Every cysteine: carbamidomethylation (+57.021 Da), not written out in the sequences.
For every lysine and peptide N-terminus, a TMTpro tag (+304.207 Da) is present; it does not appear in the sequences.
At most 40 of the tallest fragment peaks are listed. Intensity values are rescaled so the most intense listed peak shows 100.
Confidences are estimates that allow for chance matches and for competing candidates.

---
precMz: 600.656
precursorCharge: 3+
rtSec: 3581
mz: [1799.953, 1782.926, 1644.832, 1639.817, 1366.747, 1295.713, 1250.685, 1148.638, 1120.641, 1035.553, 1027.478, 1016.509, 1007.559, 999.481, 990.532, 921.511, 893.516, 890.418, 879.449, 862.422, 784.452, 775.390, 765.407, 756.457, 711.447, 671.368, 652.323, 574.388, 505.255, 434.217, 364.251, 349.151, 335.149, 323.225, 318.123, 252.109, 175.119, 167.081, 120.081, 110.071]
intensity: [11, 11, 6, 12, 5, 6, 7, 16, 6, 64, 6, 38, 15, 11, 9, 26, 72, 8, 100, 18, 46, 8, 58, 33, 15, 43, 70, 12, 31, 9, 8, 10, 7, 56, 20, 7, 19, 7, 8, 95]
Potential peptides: {"Q[-17.0265]APSLHNLFAVCR": "70%", "other": "30%"}
Ion assignments: 879.449 [y7]; 110.071 [Imm-H]; 893.516 [a6]; 652.323 [y5]; 1035.553 [b7]; 765.407 [y6]; 784.452 [b5]; 671.368 [b4]; 1016.509 [y8]; 756.457 [a5]; 505.255 [y4]; 921.511 [b6]; 318.123 [y2-17]; 175.119 [y1]; 862.422 [y7-17]; 1148.638 [b8]; 1007.559 [a7]; 1799.953 [prec]; 999.481 [y8-17]; 434.217 [y3]; 120.081 [Imm-F]; 335.149 [y2]; 252.109 [int HN]; 1295.713 [b9]; 1120.641 [a8]; 1366.747 [b10]

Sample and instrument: The sample material stems from Rattus norvegicus. Sample conditions: material: hippocampus; time: young adult (8 weeks old at start); tmt mix: ethanol gavage and water gavage rats; fraction: 17. Proteolysis: trypsin. Spectra were acquired on Q Exactive HF.